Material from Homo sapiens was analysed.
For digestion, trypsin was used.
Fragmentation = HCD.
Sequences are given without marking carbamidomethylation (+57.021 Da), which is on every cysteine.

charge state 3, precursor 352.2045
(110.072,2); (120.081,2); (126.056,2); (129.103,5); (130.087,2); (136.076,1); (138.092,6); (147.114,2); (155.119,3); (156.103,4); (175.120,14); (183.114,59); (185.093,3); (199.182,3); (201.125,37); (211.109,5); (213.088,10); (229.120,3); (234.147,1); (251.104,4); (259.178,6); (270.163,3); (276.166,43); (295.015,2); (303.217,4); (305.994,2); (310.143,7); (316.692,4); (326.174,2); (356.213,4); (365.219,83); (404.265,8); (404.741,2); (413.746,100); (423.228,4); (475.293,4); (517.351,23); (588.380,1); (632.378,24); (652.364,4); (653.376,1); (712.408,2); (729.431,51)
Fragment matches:
m/z 175.120: y1
m/z 303.217: y2
m/z 404.265: y3
m/z 517.351: y4
m/z 259.178: y4++
m/z 632.378: y5
m/z 316.692: y5++
m/z 729.431: y6
m/z 365.219: y6++
m/z 413.746: y7++
m/z 276.166: y7+++
m/z 229.120: b2
m/z 326.174: b3
m/z 423.228: b4
m/z 712.408: y6-NH3
m/z 356.213: y6-H2O++
m/z 404.741: y7-H2O++
m/z 211.109: b2-H2O
m/z 201.125: a2
m/z 185.093: internal-PD-CO
m/z 213.088: internal-PD
m/z 310.143: internal-PPD
Candidate: EVPPDLTKR
Match probability: 0.99
Error: +9.3 ppm | Share of listed intensity explained: 79% | Backbone bonds with an ion: 7 of 8